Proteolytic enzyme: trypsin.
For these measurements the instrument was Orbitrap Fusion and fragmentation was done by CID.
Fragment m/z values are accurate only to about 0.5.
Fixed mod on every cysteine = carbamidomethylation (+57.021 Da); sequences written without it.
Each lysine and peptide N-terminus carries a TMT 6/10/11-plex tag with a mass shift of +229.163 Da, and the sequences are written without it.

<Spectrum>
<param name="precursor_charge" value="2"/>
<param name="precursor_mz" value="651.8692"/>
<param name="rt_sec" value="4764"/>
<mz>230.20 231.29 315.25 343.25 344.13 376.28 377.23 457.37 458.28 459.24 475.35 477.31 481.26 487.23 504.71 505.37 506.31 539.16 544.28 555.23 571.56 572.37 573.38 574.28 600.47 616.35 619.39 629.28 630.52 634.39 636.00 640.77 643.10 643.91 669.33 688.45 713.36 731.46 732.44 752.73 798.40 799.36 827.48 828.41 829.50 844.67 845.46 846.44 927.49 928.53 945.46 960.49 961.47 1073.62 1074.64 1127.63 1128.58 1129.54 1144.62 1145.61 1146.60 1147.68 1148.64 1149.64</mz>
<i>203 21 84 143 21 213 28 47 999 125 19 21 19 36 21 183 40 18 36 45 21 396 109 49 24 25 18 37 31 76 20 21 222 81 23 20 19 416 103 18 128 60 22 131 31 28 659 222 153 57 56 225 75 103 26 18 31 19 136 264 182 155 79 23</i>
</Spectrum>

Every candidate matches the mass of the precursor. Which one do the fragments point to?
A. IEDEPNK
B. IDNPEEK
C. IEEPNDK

Pick B, IDNPEEK. Totals of matched b and y ions: 4 for A, 12 for B and 4 for C.

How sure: 99%
Assigned peaks: 376.28 -> y1, 505.37 -> y2, 634.39 -> y3, 731.46 -> y4, 845.46 -> y5, 960.49 -> y6, 343.25 -> b1, 458.28 -> b2, 572.37 -> b3, 669.33 -> b4, 798.40 -> b5, 927.49 -> b6, 487.23 -> y2-H2O, 616.35 -> y3-H2O, 713.36 -> y4-H2O, 827.48 -> y5-H2O, 828.41 -> y5-NH3, 555.23 -> b3-NH3, 315.25 -> a1, 544.28 -> a3, 643.10 -> precursor-H2O²⁺, 377.23 -> y1 iso1, 459.24 -> b2 iso1, 506.31 -> y2 iso1, 573.38 -> b3 iso1, 732.44 -> y4 iso1, 799.36 -> b5 iso1, 829.50 -> y5-NH3 iso1, 846.44 -> y5 iso1, 928.53 -> b6 iso1, 961.47 -> y6 iso1